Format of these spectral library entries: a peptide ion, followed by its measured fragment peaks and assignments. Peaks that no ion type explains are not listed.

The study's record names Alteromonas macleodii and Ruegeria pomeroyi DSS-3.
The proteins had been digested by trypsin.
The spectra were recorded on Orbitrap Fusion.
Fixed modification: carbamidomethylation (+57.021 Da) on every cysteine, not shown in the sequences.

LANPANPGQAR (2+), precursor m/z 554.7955
157.133, 0.19 [a_2]
158.093, 0.04 [y_1-NH3]
169.097, 0.15 [internal PA]
175.119, 0.17 [y_1]
184.108, 0.02 [internal NP-CO]
185.128, 0.31 [b_2]
186.088, 0.07 [internal AN]
200.103, 0.02 [internal QA]
212.103, 0.13 [internal NP]
246.157, 0.05 [y_2]
264.648, 0.04 [y_5^2+]
283.140, 0.30 [internal ANP]
299.171, 0.16 [b_3]
354.178, 0.04 [internal ANPA]
374.213, 0.02 [y_3]
397.186, 0.05 [internal NPAN]
405.714, 0.32 [y_8^2+]
431.236, 0.05 [y_4]
450.239, 0.05 [b_5-NH3]
462.741, 0.04 [y_9^2+]
467.264, 0.02 [b_5]
511.266, 0.08 [y_5-NH3]
528.289, 0.82 [y_5]
625.309, 0.02 [y_6-NH3]
642.331, 0.45 [y_6]
713.367, 0.19 [y_7]
810.420, 1.00 [y_8]
924.466, 0.13 [y_9]
995.507, 0.07 [y_10]
Probability: 0.99

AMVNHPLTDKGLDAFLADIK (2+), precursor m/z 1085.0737
175.090, 0.18 [a_2]
183.149, 0.08 [internal PL-CO]
203.084, 0.22 [b_2]
211.144, 0.07 [internal PL]
252.108, 0.19 [internal NH]
260.197, 0.56 [y_2]
300.155, 0.17 [internal LDA]
375.224, 0.33 [y_3]
416.196, 0.14 [b_4]
446.261, 0.32 [y_4]
525.259, 0.89 [a_5]
553.255, 1.00 [b_5]
559.340, 0.26 [y_5]
706.418, 0.13 [y_6]
763.391, 0.07 [b_7]
777.448, 0.30 [y_7]
808.947, 0.14 [y_15^2+]
892.487, 0.07 [y_8]
955.473, 0.47 [b_18^2+]
979.466, 0.20 [b_9]
1062.573, 0.19 [y_10]
1107.569, 0.08 [b_10]
1190.681, 0.20 [y_11]
1392.691, 0.19 [b_13]
1406.751, 0.14 [y_13]
1616.895, 0.80 [y_15]
Probability: 0.99